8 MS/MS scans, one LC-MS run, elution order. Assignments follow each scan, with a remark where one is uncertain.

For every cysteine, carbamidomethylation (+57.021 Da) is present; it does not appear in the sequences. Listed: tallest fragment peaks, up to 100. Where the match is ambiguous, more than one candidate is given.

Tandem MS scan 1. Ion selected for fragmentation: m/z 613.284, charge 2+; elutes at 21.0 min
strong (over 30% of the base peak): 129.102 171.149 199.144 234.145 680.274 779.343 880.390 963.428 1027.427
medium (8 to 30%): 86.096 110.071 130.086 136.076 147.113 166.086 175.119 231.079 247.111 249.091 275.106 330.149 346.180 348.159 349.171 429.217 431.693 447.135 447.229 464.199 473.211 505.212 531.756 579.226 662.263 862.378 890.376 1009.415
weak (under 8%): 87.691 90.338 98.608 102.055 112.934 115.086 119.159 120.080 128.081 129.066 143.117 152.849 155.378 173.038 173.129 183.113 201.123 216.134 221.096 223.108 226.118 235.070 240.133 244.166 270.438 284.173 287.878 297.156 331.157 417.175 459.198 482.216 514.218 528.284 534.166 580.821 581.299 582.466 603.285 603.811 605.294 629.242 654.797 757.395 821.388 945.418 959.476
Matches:
1. VVM[Oxidation]TVTDDDSK (99%)
Peaks accounted for:
129.10 y1-H2O
130.09 y1-NH3
147.11 y1
171.15 a2
173.13 internal TV-CO
183.11 internal TV-H2O
199.14 b2
201.12 internal TV
216.13 y2-H2O
221.10 internal M[Oxidation]T-CO
231.08 internal M[Oxidation]T-H2O
234.15 y2
247.11 internal VM[Oxidation]
249.09 internal M[Oxidation]T
330.15 internal VM[Oxidation]T-H2O
331.16 y3-H2O
346.18 b3
348.16 internal VM[Oxidation]T
349.17 y3
429.22 b4-H2O
431.69 y8-H2O²⁺
447.14 internal TDDD
447.23 b4
464.20 y4
482.22 y9-CH4SO²⁺
505.21 y9-H2O²⁺
514.22 y9²⁺
528.28 b5-H2O
579.23 y5
662.26 y6-H2O
680.27 y6
779.34 y7
862.38 y8-H2O
880.39 y8
963.43 y9-CH4SO
1009.42 y9-H2O
1027.43 y9

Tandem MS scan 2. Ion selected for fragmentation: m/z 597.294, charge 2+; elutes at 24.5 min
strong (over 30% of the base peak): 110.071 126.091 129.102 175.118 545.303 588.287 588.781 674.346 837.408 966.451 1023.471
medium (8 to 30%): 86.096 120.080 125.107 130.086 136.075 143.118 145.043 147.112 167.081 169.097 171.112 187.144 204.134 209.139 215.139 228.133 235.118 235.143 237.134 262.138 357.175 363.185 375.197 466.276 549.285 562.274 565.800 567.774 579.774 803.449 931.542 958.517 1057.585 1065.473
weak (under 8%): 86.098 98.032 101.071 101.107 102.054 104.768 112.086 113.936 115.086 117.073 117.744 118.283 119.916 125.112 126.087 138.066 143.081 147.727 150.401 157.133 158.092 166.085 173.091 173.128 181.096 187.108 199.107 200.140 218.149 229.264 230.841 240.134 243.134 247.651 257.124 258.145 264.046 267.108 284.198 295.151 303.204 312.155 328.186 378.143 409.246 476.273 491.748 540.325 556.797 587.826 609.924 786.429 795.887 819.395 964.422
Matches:
1. [Acetyl]-KGEYEGLAER (75%)
2. K[Acetyl]GEYEGLAER (10%)
Positional isomers that this scan does not fully resolve.
Peaks accounted for, taking the likeliest candidate:
86.10 imm L/I
101.11 imm K
102.05 imm E
112.09 imm R-NH3
136.08 imm Y
143.12 a1
158.09 y1-NH3
171.11 b1
175.12 y1
200.14 a2
228.13 b2
357.18 b3
375.20 y3
545.30 y5
588.29 parent-H2O²⁺
588.78 parent-NH3²⁺
674.35 y6
837.41 y7
966.45 y8
1023.47 y9

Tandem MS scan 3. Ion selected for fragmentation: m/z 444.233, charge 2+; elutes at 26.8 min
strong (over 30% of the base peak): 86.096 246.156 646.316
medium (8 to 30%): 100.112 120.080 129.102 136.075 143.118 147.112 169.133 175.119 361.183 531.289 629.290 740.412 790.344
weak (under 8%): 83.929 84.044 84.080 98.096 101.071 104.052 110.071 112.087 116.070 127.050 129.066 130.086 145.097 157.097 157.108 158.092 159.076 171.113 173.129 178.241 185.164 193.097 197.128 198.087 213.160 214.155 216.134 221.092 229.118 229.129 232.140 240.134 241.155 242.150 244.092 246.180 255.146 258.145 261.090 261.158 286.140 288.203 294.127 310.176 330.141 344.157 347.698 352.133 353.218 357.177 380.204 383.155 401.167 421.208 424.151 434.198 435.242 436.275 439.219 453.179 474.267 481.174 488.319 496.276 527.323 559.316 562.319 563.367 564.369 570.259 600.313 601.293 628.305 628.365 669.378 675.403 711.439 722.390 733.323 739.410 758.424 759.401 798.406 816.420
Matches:
1. AGLN[Deamidated]GIDAR (99%)
Peaks accounted for:
86.10 imm L/I
101.07 a2
112.09 imm R-NH3
129.07 b2
143.12 internal GL-CO
157.11 y1-H2O
158.09 y1-NH3
171.11 internal GL
175.12 y1
214.16 a3
229.12 internal LN[Deamidated]
229.13 y2-NH3
242.15 b3
246.16 y2
286.14 internal GLN[Deamidated]
344.16 y3-NH3
357.18 b4
361.18 y3
380.20 y7²⁺
401.17 internal N[Deamidated]GID
474.27 y4
531.29 y5
628.31 y6-H2O
629.29 y6-NH3
646.32 y6
759.40 y7
798.41 y8-H2O
816.42 y8

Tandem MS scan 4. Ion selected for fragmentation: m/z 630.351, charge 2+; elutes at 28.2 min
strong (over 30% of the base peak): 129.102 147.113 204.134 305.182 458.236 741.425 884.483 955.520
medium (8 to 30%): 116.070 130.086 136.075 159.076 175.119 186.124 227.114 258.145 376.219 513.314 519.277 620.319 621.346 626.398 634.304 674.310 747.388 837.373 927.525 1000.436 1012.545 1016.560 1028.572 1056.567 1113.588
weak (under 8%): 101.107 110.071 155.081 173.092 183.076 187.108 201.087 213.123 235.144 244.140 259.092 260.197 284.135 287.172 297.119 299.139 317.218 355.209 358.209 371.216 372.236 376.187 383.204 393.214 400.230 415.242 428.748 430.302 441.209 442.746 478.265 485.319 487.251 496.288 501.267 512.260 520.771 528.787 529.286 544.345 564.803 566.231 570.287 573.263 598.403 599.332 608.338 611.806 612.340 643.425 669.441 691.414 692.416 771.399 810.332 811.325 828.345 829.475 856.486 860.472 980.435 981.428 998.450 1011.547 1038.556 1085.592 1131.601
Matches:
1. SRGVIIDE[Methyl]ATGK (90%)
Peaks accounted for:
101.11 imm K
129.10 y1-H2O
130.09 y1-NH3
147.11 y1
155.08 internal AT-H2O
159.08 internal TG
173.09 internal AT
186.12 y2-H2O
187.11 y2-NH3
204.13 y2
227.11 b2-NH3
244.14 b2
259.09 internal DE[Methyl]
284.14 b3-NH3
287.17 y3-H2O
305.18 y3
358.21 y4-H2O
371.22 b7²⁺
372.24 a4
376.22 y4
383.20 b4-NH3
400.23 b4
442.75 b8²⁺
478.27 b9²⁺
485.32 a5
496.29 b5-NH3
501.27 y5-H2O
513.31 b5
519.28 y5
528.79 b10²⁺
529.29 b10²⁺ isotope
598.40 a6
621.35 parent-H2O²⁺
626.40 b6
634.30 y6
741.43 b7
747.39 y7
856.49 a8
860.47 y8
884.48 b8
927.53 a9
955.52 b9
1016.56 y10
1028.57 a10
1038.56 b10-H2O
1056.57 b10
1085.59 a11
1113.59 b11

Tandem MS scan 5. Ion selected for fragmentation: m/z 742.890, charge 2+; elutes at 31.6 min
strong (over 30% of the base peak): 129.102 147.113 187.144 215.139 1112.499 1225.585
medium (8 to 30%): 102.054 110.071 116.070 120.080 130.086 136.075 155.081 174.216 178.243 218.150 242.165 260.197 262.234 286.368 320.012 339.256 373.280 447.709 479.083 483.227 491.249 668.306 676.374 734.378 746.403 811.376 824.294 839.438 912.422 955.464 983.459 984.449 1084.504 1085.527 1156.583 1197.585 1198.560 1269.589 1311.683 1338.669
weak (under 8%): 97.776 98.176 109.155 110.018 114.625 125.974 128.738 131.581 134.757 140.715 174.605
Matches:
1. RQYYGE[Methyl]TAEILK (85%)
Peaks accounted for:
102.05 imm E
129.10 y1-H2O
130.09 y1-NH3
136.08 imm Y
147.11 y1
260.20 y2
373.28 y3
447.71 b7-H2O²⁺
483.23 b8-H2O²⁺
734.38 parent-NH3²⁺
811.38 b6
912.42 b7
955.46 a8
983.46 b8
1084.50 a9
1112.50 b9
1197.59 a10
1225.59 b10
1338.67 b11

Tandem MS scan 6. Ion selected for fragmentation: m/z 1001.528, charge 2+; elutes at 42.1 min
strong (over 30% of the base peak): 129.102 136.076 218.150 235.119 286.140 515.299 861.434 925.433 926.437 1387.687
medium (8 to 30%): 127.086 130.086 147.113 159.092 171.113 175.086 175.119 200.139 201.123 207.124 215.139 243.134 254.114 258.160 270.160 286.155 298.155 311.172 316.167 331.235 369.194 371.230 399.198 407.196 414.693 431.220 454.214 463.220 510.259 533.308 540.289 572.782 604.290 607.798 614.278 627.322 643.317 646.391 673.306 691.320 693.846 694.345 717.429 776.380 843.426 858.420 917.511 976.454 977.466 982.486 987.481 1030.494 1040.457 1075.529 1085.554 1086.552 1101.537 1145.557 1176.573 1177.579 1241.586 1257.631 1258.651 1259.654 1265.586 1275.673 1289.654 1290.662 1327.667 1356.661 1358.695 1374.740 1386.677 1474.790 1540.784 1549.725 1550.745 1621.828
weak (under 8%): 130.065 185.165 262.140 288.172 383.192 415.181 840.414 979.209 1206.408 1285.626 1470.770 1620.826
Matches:
1. LGDLESKDQVEAALW[Oxidation]IAK (90%)
Peaks accounted for:
129.10 y1-H2O
130.09 y1-NH3
147.11 y1
159.09 imm W
171.11 b2
200.14 y2-H2O
201.12 y2-NH3
218.15 y2
286.14 b3
331.24 y3
415.18 internal GDLE
510.26 b5-H2O
515.30 y4-H2O
533.31 y4
607.80 b11²⁺
643.32 b12²⁺
646.39 y5
717.43 y6
840.41 b8-H2O
858.42 b8
917.51 y8
1085.55 b10
1086.55 b10 isotope
1257.63 a12
1259.65 y11
1285.63 b12
1356.66 b13
1474.79 y13

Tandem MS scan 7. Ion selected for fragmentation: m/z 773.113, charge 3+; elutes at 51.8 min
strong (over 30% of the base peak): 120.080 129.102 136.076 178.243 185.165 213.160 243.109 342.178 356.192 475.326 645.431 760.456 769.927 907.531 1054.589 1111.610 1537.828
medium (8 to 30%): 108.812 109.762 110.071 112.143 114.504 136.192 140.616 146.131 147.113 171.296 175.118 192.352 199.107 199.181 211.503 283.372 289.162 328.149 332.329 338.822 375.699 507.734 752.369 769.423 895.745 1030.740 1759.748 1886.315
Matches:
1. VIVNQIIPTEVGFFN[Deamidated]GIISKK (90%)
Peaks accounted for:
120.08 imm F
129.10 y1-H2O
147.11 y1
185.17 a2
213.16 b2
328.15 internal PTE
342.18 internal VNQ
356.19 internal NQI
475.33 y4
645.43 y6
760.46 y7
769.42 y14²⁺
907.53 y8
1054.59 y9
1111.61 y10
1537.83 y14

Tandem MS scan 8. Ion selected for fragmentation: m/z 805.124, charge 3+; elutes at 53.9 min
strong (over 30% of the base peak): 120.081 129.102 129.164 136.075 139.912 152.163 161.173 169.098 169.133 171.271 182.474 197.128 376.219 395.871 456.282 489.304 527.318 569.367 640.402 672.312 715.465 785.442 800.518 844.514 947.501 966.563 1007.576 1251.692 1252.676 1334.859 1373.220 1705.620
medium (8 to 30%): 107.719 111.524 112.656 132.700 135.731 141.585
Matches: no confident match

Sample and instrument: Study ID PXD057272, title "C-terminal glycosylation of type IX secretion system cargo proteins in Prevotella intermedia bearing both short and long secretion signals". The origin of the sample is Prevotella intermedia ATCC 25611 = DSM 20706. Recorded for this sample: strain: ATCC 25611; medium: brain-heart infusion and tryptic soy broth with hemin, vitamin K and cysteine; time: 24 h growth. Digest: trypsin. Instrument of acquisition: Orbitrap Fusion Lumos.